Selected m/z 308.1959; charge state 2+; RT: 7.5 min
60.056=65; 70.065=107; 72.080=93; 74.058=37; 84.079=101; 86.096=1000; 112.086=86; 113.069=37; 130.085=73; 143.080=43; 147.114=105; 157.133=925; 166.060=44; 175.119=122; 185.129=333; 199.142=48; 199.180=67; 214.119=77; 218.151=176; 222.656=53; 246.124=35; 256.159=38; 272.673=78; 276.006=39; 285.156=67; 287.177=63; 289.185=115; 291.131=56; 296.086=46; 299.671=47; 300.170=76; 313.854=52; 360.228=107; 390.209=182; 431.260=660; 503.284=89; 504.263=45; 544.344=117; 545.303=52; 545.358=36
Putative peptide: ALAAAAK (99%)
Chemical formula: C27H50N8O8 | Error: +3.4 ppm | Matched intensity: 71% | Bond coverage: 6 of 6 | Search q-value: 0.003 | Observed mass: 614.377 Da | Residues the ladder does not order: none
Peak annotations:
84.079: immonium K-NH3
86.096: immonium L/I
130.085: y1-NH3
143.080: internal AA
147.114: y1
157.133: a2
185.129: b2
214.119: internal AAA
218.151: y2
272.673: y6^2
285.156: internal AAAA
289.185: y3
360.228: y4
431.260: y5
544.344: y6

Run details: The sample was sourced from Homo sapiens. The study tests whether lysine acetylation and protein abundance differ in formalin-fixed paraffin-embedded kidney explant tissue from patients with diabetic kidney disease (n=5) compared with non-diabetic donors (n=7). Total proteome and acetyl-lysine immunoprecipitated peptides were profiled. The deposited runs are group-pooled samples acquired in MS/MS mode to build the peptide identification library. Sample conditions: material: kidney explant tissue (formalin-fixed paraffin-embedded); clinical group: non-diabetic control. Proteins were proteolysed with trypsin. The peptide ions were fragmented by CID; the mass spectrometer was 6550 iFunnel Q-TOF LC/MS.